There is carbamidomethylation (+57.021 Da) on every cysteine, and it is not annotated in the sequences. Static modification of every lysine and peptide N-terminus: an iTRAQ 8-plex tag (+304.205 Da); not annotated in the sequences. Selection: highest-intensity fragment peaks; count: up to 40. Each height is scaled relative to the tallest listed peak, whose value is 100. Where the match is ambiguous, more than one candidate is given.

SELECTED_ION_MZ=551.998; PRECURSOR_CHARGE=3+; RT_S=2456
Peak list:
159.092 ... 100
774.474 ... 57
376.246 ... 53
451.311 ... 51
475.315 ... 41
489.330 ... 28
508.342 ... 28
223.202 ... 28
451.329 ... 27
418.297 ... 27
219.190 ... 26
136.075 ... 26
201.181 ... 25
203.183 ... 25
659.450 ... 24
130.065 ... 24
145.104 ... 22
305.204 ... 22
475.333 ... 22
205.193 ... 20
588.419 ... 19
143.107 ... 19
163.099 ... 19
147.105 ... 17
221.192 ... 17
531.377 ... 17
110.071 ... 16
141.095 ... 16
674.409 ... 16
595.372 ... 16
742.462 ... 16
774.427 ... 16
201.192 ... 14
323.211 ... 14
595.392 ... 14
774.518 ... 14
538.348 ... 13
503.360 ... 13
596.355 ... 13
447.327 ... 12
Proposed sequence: AVLADWVSGK (confidence 0.99)
Mods: only the fixed ones | Matched intensity: 39% | Protein: CP-type G domain-containing protein (GNL3L, A0ABI7W9C4) | Residues: 513-522 | Protein's organism: Felis catus | Precursor neutral mass: 1652.972 Da
Matched peaks: [(159.092, "imm(W)"), (774.474, "b5"), (376.246, "b1"), (451.311, "y1"), (475.315, "b2"), (508.342, "y2"), (659.450, "b4"), (595.372, "y3"), (447.327, "a2")]

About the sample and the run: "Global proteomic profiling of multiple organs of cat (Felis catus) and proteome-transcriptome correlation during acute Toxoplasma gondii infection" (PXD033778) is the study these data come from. Species sampled: Felis catus. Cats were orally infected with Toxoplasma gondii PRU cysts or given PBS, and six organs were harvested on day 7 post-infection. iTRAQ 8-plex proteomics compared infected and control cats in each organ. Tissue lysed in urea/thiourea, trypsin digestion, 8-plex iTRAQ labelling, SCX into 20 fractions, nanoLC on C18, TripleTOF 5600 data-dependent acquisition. The protease here was trypsin. Spectra from TripleTOF 5600.